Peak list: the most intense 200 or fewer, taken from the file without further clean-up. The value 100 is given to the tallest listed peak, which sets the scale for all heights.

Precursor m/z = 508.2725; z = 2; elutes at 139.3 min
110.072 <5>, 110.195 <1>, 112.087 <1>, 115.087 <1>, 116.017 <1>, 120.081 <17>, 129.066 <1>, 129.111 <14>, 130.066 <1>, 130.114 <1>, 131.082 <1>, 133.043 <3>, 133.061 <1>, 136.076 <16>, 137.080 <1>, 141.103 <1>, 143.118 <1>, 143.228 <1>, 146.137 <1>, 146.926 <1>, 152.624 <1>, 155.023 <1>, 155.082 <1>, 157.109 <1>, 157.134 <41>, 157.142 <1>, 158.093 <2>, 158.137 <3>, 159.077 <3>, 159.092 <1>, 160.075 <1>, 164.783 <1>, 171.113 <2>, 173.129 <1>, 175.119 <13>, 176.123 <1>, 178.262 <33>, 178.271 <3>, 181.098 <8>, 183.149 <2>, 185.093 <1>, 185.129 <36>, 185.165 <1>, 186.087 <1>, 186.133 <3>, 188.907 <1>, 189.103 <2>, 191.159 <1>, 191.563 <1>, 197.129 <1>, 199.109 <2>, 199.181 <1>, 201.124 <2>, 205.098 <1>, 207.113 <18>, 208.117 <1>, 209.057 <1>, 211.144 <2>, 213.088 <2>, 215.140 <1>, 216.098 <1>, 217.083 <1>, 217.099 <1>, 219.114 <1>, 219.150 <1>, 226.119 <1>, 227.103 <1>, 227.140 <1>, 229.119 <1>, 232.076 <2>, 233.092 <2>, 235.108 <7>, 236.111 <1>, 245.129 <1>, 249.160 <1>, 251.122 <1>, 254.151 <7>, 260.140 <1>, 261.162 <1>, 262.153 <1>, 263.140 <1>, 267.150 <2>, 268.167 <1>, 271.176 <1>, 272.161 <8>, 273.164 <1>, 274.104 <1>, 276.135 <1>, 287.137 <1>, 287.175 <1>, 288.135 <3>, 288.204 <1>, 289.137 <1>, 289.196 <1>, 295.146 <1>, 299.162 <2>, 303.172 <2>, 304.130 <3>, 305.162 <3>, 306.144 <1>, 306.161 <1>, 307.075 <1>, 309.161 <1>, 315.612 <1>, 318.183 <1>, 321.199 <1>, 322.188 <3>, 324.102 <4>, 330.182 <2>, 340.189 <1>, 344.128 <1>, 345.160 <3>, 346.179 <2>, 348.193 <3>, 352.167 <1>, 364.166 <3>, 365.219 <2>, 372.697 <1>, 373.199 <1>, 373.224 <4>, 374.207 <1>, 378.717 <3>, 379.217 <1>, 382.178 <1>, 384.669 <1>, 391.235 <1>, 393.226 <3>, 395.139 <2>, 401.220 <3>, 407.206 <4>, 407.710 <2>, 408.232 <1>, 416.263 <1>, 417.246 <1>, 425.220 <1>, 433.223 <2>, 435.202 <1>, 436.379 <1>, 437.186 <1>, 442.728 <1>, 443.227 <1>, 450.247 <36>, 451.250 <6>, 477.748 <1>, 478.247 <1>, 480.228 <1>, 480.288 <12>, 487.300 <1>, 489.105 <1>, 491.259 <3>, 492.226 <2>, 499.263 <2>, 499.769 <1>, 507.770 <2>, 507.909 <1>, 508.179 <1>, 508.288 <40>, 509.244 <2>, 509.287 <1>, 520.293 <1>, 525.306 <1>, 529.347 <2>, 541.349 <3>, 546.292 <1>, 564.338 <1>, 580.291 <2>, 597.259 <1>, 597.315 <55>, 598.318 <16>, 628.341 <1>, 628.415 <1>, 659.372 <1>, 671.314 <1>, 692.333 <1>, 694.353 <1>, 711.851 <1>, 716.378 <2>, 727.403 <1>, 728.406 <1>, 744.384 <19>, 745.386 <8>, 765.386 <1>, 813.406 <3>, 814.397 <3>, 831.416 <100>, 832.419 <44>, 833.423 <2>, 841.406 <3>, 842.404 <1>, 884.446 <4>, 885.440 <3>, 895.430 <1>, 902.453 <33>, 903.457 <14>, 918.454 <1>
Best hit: LASFFGAFR (0.99)
Mods: none
Formula: C50H70N12O11
Monoisotopic mass: 1014.5287 Da
Mass error: +1.7 ppm
Cleavages seen: 8 of 8
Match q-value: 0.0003
Protein's organism: Rhizobium etli
Order not fixed by the main ion series: none
Annotated peaks:
- 831.42: y7
- 597.32: y5
- 832.42: y7 13C
- 157.13: a2
- 450.25: y4
- 185.13: b2
- 902.45: y8
- 744.38: y6
- 207.11: internal SF-CO
- 120.08: F immonium
- 598.32: y5 13C
- 903.46: y8 13C
- 175.12: y1
- 745.39: y6 13C
- 272.16: b3
- 235.11: internal SF
- 254.15: b3-H2O
- 451.25: y4 13C
- 407.21: y7-H2O(2+)
- 884.45: y8-H2O
- 393.23: y3
- 158.14: a2 13C
- 364.17: internal SFF-H2O
- 322.19: y2
- 288.14: internal ASF-H2O
- 159.08: internal AS
- 401.22: b4-H2O
- 305.16: y2-NH3
- 186.13: b2 13C
- 814.40: y7-NH3
- 813.41: y7-H2O
- 833.42: y7 13C2
- 499.26: p-H2O(2+)
- 580.29: y5-NH3
- 158.09: y1-NH3
- 433.22: y4-NH3
- 299.16: y5(2+)
- 407.71: y7-H2O(2+) 13C
- 267.15: internal FF-CO
- 276.14: internal FGA
- 442.73: y8-H2O(2+)
- 157.11: y1-H2O
- 382.18: internal SFF
- 306.14: internal ASF
- 499.77: p-H2O(2+) 13C
- 273.16: b3 13C
- 443.23: y8-H2O(2+) 13C
- 217.10: internal SF-H2O
- 208.12: internal SF-CO 13C
- 129.07: internal GA
- 289.14: internal ASF-H2O 13C
- 694.35: b7
- 236.11: internal SF 13C
- 352.17: internal FFG
- 205.10: internal FG
- 295.15: internal FF
- 219.11: internal AF
- 176.12: y1 13C
- 372.70: y6(2+)
- 131.08: internal AS-CO
- 112.09: R-NH3 immonium

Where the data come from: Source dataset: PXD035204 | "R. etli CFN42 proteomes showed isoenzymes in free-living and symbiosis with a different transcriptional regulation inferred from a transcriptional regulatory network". Sample organism: Rhizobium etli CFN 42. Comparative proteomics of Rhizobium etli CFN42 grown free-living for 6 h in ammonium-succinate minimal medium versus bacteroids isolated from Phaseolus vulgaris nodules at 18 days post-inoculation. Protein profiles were used to identify condition-specific isoenzymes and to infer transcriptional regulatory networks for each state. Sample conditions: strain: CFN42; material: free-living cells; setting: free-living culture; time: 6 h growth; medium: minimal medium with ammonium chloride and succinate. For digestion, trypsin was used. Instrument: LTQ (fragmentation by HCD).